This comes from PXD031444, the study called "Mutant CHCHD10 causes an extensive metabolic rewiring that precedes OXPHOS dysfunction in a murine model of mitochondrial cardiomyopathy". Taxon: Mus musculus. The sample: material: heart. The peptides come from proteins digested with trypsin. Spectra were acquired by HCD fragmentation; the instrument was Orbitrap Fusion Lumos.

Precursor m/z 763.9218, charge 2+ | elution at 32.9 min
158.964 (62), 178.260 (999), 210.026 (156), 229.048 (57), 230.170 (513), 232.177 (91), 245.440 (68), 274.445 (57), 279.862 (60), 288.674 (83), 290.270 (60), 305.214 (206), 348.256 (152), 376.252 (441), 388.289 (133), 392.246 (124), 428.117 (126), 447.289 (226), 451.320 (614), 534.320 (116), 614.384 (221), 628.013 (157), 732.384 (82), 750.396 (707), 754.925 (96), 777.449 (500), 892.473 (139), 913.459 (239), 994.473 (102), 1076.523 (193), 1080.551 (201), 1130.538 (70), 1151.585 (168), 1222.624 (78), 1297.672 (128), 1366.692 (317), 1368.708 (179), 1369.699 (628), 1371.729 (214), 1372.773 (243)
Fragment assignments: y1+ = 451.32, y2+ = 614.38, y3+ = 777.45, y4+ = 892.47, y6+ = 1080.55, y7+ = 1151.59, b1+ = 376.25, b2+ = 447.29, b3+ = 534.32, b5+ = 750.40, b6+ = 913.46, b7+ = 1076.52, b5-H2O+ = 732.38, a1+ = 348.26, whole tag = 305.21
Candidate sequences: {"(+304.21)-AASTDYYK(+304.21)": "firm, 99%"}
Molecular formula: C57[13C]14H109N11[15N]4O21
Monoisotopic mass: 1525.8274 Da
Precursor mass error: +1.1 ppm
Explained intensity: 47%
Backbone bonds with an ion: 7 of 7
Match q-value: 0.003
Neutral mass: 1525.829 Da